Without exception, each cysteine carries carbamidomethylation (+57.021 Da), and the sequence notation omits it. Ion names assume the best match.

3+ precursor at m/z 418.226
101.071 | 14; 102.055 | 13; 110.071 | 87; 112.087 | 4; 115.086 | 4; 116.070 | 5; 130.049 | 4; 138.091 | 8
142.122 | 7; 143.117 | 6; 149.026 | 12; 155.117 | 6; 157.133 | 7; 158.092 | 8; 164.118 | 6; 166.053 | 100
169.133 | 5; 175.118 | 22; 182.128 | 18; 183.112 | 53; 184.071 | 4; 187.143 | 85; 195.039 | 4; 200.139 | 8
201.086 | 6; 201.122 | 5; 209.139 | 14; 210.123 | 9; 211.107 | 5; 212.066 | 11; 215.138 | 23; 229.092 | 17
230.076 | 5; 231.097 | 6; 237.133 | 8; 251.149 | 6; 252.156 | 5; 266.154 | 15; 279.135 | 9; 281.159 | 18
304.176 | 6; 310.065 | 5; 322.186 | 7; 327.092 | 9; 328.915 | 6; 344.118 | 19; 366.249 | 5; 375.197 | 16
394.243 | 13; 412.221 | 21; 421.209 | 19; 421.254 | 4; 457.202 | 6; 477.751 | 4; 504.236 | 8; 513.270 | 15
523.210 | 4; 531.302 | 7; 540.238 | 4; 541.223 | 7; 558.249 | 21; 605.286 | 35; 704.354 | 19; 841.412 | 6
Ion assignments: y(1) at 175.118 | y(3) at 375.197 | y(4) at 504.236 | y(5) at 605.286 | y(6) at 704.354 | y(7) at 841.412 | y(7)^2+ at 421.209 | y(8)^2+ at 477.751 | y(9)^2+ at 513.270 | y(1)-NH3 at 158.092 | b(2)-H2O at 210.123 | b(2)-NH3 at 211.107 | b(3)-H2O at 281.159 | b(4)-H2O at 394.243 | b(5)-H2O at 531.302 | b(5)-H2O^2+ at 266.154 | a(1) at 101.071 | a(2) at 200.139 | parent-H2O^3+ at 412.221 | internal-AIH at 322.186 | internal-VAIH at 421.254 | immonium E at 102.055 | immonium H at 110.071 | immonium R-NH3 at 112.087
Peptide matches:
- QVAIHVTEAER (confidence 99%)
Elemental formula: C53H89N17O18
Monoisotopic mass: 1251.6571 Da
Share of listed intensity explained: 41%
Backbone bonds with an ion: 8 of 10
Protein: UV excision repair protein RAD23 (bma-rad-23, A0A0K0JSB7)
Protein positions: 264-274
Order taken from the database: Q1-V2, A9-E10

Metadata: The sample analysed here came from Brugia malayi. Experimental condition: material: whole worms; time: adult female; treatment: PNGase F deglycosylation in 18O water; extract: total tryptic peptides (no enrichment). Protease: trypsin. Fragment spectra were generated by HCD and measured on Q Exactive.